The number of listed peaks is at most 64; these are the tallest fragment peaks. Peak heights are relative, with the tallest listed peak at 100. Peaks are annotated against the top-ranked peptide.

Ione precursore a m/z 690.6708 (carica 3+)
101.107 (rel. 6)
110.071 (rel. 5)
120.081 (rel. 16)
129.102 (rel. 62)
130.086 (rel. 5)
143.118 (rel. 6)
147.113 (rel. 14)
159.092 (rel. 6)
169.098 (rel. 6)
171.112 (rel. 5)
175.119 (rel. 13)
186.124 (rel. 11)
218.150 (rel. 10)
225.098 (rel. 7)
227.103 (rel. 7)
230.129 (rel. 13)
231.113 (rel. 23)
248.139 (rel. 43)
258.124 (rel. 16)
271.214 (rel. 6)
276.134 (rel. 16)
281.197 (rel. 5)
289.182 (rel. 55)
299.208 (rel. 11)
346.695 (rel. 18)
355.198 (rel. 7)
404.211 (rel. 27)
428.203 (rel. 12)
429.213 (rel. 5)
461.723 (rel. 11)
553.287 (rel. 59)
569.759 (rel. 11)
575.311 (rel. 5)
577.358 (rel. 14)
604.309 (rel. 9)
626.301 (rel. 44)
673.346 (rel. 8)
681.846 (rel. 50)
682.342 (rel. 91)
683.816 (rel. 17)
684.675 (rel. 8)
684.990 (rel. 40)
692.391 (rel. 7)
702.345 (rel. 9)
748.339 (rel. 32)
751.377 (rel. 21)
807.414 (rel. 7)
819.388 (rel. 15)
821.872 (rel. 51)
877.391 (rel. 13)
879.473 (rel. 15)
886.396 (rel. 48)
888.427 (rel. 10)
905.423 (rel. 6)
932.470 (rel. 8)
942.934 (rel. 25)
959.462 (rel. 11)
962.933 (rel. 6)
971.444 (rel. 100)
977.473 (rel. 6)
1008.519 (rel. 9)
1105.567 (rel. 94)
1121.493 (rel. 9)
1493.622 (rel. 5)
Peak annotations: a1 at 101.107, Imm-F at 120.081, int(GI-CO) at 143.118, b2-NH3 at 169.098, int(GI) at 171.112, y1 at 175.119, b2 at 186.124, a3 at 271.214, b3-H2O at 281.197, y4^2+ at 289.182, b3 at 299.208, y5^2+ at 346.695, y6^2+ at 404.211, y7^2+ at 461.723, y9^2+ at 569.759, y4 at 577.358, y10^2+ at 626.301, y11^2+ at 683.816, precursor-NH3^3+ at 684.990, y5 at 692.391, y12^2+ at 748.339, y6 at 807.414, b7 at 819.388, y13^2+ at 821.872, y14-H2O^2+ at 877.391, y14^2+ at 886.396, b8 at 932.470, y15^2+ at 942.934, y16-NH3^2+ at 962.933, y16^2+ at 971.444, y9-NH3 at 1121.493, b13 at 1493.622
Ranked matches:
1) KGIEFEDISEDDDVRFR | 90%
Monoisotopic mass: 2068.9702 Da; Intensity explained: 49%; Species: Akkermansia muciniphila; Measured neutral mass: 2068.991 Da; Stretches of unproven order: S9-E10, V14-F16
Probable co-eluting peptide: QFPEKFAEWAK (2+), giving y1 at 147.113, y2 at 218.150, b2 at 276.134, y5 at 604.309, y6 at 751.377, y7 at 879.473, b8 at 977.473, y8 at 1008.519, y9 at 1105.567

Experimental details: Sample species: Akkermansia muciniphila ATCC BAA-835. Recorded for this sample: strain: MucT (ATCC BAA-835); material: cells; medium: basal medium; treatment: vehicle control; time: 21 h. Proteolysis: trypsin. Measured on Orbitrap Exploris 480 (HCD).